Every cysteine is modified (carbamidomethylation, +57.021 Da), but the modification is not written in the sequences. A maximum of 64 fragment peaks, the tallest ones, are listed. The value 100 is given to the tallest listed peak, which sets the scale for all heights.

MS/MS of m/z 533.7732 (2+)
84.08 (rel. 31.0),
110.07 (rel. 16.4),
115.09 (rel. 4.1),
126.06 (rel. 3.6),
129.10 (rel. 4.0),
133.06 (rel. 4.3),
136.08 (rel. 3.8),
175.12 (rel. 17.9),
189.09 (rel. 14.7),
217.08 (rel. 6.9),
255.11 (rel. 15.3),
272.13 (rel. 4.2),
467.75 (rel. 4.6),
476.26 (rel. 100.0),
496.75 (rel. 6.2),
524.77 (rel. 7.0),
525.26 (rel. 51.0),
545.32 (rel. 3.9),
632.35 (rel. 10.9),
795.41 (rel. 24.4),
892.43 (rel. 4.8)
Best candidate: DRYSAGK[GG]R
Probability: 99%
Other candidates: none in contention
Modifications: a diglycine remnant of ubiquitin on K7; Theoretical neutral mass: 1065.5316 Da; Precursor error: +0.3 ppm; Explained intensity: 72%; Backbone bonds with an ion: 4 of 7; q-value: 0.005; Protein: Probable ATP-dependent RNA helicase DDX5 (Ddx5, Q61656); Species: Mus musculus; Precursor neutral mass: 1065.532 Da
Labelled peaks:
84.08 (rel. 31.0) (?),
110.07 (rel. 16.4) (?),
115.09 (rel. 4.1) (?),
126.06 (rel. 3.6) (?),
129.10 (rel. 4.0) (?),
133.06 (rel. 4.3) (?),
136.08 (rel. 3.8) (immonium Y),
175.12 (rel. 17.9) (y1),
189.09 (rel. 14.7) (?),
217.08 (rel. 6.9) (?),
255.11 (rel. 15.3) (b2-NH3),
272.13 (rel. 4.2) (b2),
467.75 (rel. 4.6) (y7-NH3++),
476.26 (rel. 100.0) (y7++),
496.75 (rel. 6.2) (?),
524.77 (rel. 7.0) (parent-H2O++),
525.26 (rel. 51.0) (parent-NH3++),
545.32 (rel. 3.9) (?),
632.35 (rel. 10.9) (y5),
795.41 (rel. 24.4) (y6),
892.43 (rel. 4.8) (b7)

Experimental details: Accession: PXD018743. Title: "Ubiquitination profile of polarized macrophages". The origin of the sample is Mus musculus. The sample: material: macrophages; treatment: lipopolysaccharide; extract: K-ε-GG ubiquitin remnant peptide enrichment. Cleavage enzyme: trypsin. MS2 spectra: HCD, acquired on Q Exactive.